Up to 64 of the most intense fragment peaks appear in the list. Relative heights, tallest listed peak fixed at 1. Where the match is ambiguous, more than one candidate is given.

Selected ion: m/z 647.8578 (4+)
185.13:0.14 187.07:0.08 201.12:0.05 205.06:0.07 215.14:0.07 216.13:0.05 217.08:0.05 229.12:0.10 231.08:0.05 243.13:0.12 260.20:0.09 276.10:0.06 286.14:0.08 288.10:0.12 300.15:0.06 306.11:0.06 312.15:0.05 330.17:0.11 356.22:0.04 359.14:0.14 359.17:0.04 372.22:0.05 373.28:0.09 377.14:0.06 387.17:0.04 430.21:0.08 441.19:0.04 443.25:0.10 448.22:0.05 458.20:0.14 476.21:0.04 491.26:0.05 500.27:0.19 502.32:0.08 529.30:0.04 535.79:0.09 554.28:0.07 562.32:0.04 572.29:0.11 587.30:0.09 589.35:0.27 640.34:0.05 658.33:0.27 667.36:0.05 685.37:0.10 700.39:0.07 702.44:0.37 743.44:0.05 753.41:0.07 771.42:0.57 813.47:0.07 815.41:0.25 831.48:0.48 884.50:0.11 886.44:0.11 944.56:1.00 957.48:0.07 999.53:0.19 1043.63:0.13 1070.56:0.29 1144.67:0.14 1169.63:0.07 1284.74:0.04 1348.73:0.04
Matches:
* ALSKEEILDAVAGM[Oxidation]TVLELSELIK, 99%
Mods: oxidation on M14; Formula: C114H198N26O39S; Precursor error: -0.4 ppm; Explained intensity: 77%; Cleavages seen: 17 of 23; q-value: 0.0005; Neutral mass: 2587.402 Da
Peak labels:
mz,ion
944.56,y8
771.42,b7
831.48,y7
702.44,y6
1070.56,b10
589.35,y5
658.33,b6
500.27,b9++
999.53,b9
1144.67,y10
185.13,b2
1043.63,y9
288.10,int GM[Oxidation]T-H2O
243.13,int EI
330.17,int ELS
884.50,b8
229.12,int LD
443.25,int TVLE
535.79,b10++
260.20,y2
373.28,y3
286.14,int DAV
502.32,y4
187.07,int DA
753.41,b7-H2O
1169.63,b11
215.14,int EI-CO
205.06,int GM[Oxidation]
813.47,y7-H2O
276.10,int AGM[Oxidation]
306.11,int GM[Oxidation]T
300.15,int LDA
377.14,int AGM[Oxidation]T
216.13,int SK
491.26,b9-H2O++
217.08,int SE
201.12,int LS
312.15,int ELS-H2O
1284.74,y12-CH4SO
356.22,int EIL
1348.73,y12

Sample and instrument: The peptides come from proteins digested with trypsin. The mass spectrometer used was Q Exactive Plus, with HCD as the fragmentation method.